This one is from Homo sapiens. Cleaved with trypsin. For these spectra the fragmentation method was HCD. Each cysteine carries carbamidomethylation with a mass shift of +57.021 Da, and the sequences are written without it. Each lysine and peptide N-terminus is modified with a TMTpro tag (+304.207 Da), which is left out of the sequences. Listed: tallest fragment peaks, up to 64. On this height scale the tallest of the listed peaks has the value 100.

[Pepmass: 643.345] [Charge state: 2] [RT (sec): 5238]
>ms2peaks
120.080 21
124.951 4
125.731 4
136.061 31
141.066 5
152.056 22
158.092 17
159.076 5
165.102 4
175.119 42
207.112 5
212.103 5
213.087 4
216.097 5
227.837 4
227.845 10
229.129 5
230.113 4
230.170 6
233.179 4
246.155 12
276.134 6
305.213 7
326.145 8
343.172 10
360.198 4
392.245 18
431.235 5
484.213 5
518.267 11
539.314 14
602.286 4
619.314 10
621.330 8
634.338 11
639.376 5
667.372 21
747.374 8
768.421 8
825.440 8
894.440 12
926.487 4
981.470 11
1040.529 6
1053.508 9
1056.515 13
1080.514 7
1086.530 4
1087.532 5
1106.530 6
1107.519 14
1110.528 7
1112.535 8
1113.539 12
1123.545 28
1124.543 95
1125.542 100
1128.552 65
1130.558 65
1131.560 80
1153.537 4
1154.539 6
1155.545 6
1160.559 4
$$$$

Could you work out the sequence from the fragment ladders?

The precursor at m/z 643.345, charge 2+, has a neutral mass of 1284.675 Da.

y series, read from the C-terminus, starting from water plus a proton (19.018):
y1 175.119: +156.101 = R
y2 246.155: +71.036 = A
y3 360.198: +114.043 = N
y5 518.267: +158.069 = a gap that may be A + S, or G + T (this step gives no order)
y6 619.314: +101.047 = T
y7 747.374: +128.060 = Q
y8 894.440: +147.066 = F
Gap from the last y ion to MH+: 391.24 = S with the terminal +304.21

Reading from the N-terminal end, the b series starts at a proton (1.007):
b1 392.245: +391.238 = S with the terminal +304.21
b2 539.314: +147.069 = F
b3 667.372: +128.058 = Q
b4 768.421: +101.049 = T
b5 825.440: +57.019 = G
b6 926.487: +101.047 = T
b7 1040.529: +114.042 = N
From the end of the b ladder to the whole peptide (MH+, less water): 227.14 = a gap that may be A + R, or L/I + N, or Q + V (this step gives no order)

We match the spectrum to SFQTGTNAR, calculated mass 1284.675 Da.

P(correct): 0.99
Ions assigned: 175.119 -> y1 | 246.155 -> y2 | 360.198 -> y3 | 518.267 -> y5 | 619.314 -> y6 | 747.374 -> y7 | 894.440 -> y8 | 392.245 -> b1 | 539.314 -> b2 | 667.372 -> b3 | 768.421 -> b4 | 825.440 -> b5 | 926.487 -> b6 | 1040.529 -> b7 | 158.092 -> y1-NH3 | 229.129 -> y2-NH3 | 343.172 -> y3-NH3 | 602.286 -> y6-NH3 | 639.376 -> a3 | 634.338 -> prec-H2O++ | 120.080 -> immonium F | 305.213 -> whole tag